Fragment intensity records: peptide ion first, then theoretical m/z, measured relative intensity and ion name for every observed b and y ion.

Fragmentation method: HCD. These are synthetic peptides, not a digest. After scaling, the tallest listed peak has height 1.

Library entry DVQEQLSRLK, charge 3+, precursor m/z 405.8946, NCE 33
147.113   1.000 "y1"
215.103   0.075 "b2"
260.197   0.159 "y2"
416.298   0.070 "y3"
437.261   0.042 "y7^2"
501.291   0.104 "y8^2"
503.330   0.267 "y4"
616.414   0.183 "y5"
744.473   0.116 "y6"
873.515   0.024 "y7"

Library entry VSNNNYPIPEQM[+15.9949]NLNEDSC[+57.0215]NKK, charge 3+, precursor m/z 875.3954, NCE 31
147.113   0.055 "y1"
187.108   0.034 "b2"
275.208   0.038 "y2"
301.151   0.024 "b3"
389.251   0.039 "y3"
415.194   0.030 "b4"
529.237   0.056 "b5"
549.281   0.022 "y4"
554.259   0.015 "y9^2"
636.313   0.147 "y5"
684.798   0.014 "y11^2"
692.300   0.066 "b6"
748.827   0.054 "y12^2"
751.340   0.079 "y6"
813.348   0.052 "y13^2"
861.875   1.000 "y14^2"
880.383   0.058 "y7"
902.437   0.013 "b8"
918.417   0.055 "y15^2"
966.943   0.302 "y16^2"
994.426   0.154 "y8"
1048.475   0.087 "y17^2"
1107.510   0.046 "y9"
1221.553   0.085 "y10"
1368.588   0.033 "y11"
1496.647   0.018 "y12"
1722.742   0.069 "y14"

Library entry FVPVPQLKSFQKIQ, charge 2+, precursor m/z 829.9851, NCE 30
147.076   0.121 "y1"
247.144   0.208 "b2"
260.160   0.130 "y2"
344.197   0.175 "b3"
388.255   0.057 "y3"
443.265   0.048 "b4"
496.300   0.007 "y8^2"
516.314   0.021 "y4"
560.330   0.008 "y9^2"
608.856   1.000 "y10^2"
658.390   0.027 "y11^2"
706.917   0.484 "y12^2"
750.414   0.071 "y6"
756.451   0.025 "y13^2"
756.951   0.039 "b13^2"
781.461   0.008 "b7"
878.509   0.058 "y7"
991.594   0.047 "y8"
1119.652   0.013 "y9"
1143.656   0.006 "b10"
1216.705   0.388 "y10"
1271.715   0.010 "b11"
1315.773   0.016 "y11"
1412.826   0.129 "y12"

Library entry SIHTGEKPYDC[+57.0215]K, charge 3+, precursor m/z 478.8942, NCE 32
147.113   0.567 "y1"
201.123   0.203 "b2"
307.143   1.000 "y2"
338.182   0.299 "b3"
341.647   0.688 "y5^2"
422.170   0.315 "y3"
549.250   0.401 "y9^2"
585.234   0.315 "y4"
617.780   0.673 "y10^2"
625.294   0.283 "b6"
682.286   0.829 "y5"

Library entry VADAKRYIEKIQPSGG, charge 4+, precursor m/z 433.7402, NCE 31
133.061   1.000 "y2"
171.113   0.554 "b2"
220.093   0.099 "y3"
286.140   0.235 "b3"
317.146   0.324 "y4"
321.190   0.020 "b6^2"
357.177   0.060 "b4"
459.261   0.052 "y12^3"
459.264   0.052 "b8^2"
472.605   0.066 "b12^3"
482.940   0.042 "y13^3"
485.272   0.080 "b5"
504.956   0.092 "b13^3"
521.283   0.035 "y14^3"
523.785   0.165 "b9^2"
533.967   0.111 "b14^3"
544.962   0.062 "y15^3"
552.974   0.103 "b15^3"
558.288   0.131 "y6"
587.833   0.141 "b10^2"
624.341   0.084 "y11^2"
644.375   0.152 "b11^2"
686.383   0.124 "y7"
688.388   0.102 "y12^2"
708.404   0.300 "b12^2"
723.907   0.041 "y13^2"
917.520   0.043 "b8"
1046.563   0.077 "b9"
1174.658   0.028 "b10"

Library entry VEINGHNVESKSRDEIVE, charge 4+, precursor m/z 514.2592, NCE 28
148.060   1.000 "y1"
229.118   0.746 "b2"
247.129   0.311 "y2"
325.666   0.011 "b6^2"
342.202   0.032 "b3"
382.688   0.034 "b7^2"
432.218   0.019 "b12^3"
432.222   0.019 "b8^2"
456.245   0.019 "b4"
489.255   0.014 "y4"
496.743   0.038 "b9^2"
513.267   0.037 "b5"
522.594   0.046 "b14^3"
531.775   0.074 "y9^2"
533.597   0.017 "y14^3"
565.608   0.312 "b15^3"
571.611   0.165 "y15^3"
596.296   0.015 "y10^2"
603.303   0.467 "b16^3"
604.307   0.070 "b11^2"
609.306   0.620 "y16^3"
636.325   0.109 "b17^3"
645.830   0.034 "y11^2"
650.326   0.020 "b6"
652.320   0.379 "y17^3"
702.852   0.057 "y12^2"
764.369   0.049 "b7"
771.381   0.035 "y13^2"
783.387   0.163 "b14^2"
799.892   0.110 "y14^2"
847.416   0.049 "y7"
847.908   0.228 "b15^2"
856.914   0.180 "y15^2"
904.450   0.373 "b16^2"